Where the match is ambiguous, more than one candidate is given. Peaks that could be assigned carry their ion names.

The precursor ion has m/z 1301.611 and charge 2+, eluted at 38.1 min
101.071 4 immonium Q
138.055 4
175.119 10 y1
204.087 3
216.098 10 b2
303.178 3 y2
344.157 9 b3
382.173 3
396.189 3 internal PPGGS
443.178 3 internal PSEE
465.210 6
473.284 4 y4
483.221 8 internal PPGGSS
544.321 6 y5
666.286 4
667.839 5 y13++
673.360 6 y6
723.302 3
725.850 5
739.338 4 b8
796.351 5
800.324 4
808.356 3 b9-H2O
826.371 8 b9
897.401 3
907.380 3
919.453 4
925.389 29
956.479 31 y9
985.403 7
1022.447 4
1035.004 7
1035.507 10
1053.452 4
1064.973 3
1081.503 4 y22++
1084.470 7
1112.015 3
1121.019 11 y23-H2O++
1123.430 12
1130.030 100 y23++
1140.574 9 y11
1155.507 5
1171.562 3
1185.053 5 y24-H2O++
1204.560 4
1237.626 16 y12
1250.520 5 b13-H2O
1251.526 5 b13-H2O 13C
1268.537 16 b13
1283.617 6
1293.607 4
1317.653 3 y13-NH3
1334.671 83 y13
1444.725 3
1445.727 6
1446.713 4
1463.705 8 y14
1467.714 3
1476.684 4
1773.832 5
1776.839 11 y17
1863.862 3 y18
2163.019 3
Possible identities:
1. SQQPPGGSSPSEEPPPSPGEEAGLQR (99%)
Mods: none
Monoisotopic mass: 2601.1943 Da
Matched intensity: 69%
Bond coverage: 15 of 25
Species: Homo sapiens

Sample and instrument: The sample under study is from Homo sapiens. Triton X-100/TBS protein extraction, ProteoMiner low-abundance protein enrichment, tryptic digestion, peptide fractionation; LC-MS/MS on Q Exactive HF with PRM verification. The spectra were recorded with HCD fragmentation.